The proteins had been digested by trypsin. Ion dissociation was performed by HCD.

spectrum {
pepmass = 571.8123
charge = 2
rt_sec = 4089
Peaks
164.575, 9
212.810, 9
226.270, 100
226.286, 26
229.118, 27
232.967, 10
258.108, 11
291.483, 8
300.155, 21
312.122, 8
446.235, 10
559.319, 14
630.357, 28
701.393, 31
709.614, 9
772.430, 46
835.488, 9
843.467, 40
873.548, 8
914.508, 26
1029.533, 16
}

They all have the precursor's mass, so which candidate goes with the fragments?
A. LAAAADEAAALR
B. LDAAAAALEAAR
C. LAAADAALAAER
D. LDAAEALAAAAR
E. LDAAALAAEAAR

B fits best. Matched b and y ions per candidate: 2 for A, 10 for B, 5 for C, 6 for D and 8 for E.

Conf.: 0.99
Fragment matches: 229.118: b2, 258.108: internal DAA, 300.155: b3, 446.235: y4, 559.319: y5, 630.357: y6, 701.393: y7, 772.430: y8, 843.467: y9, 914.508: y10, 1029.533: y11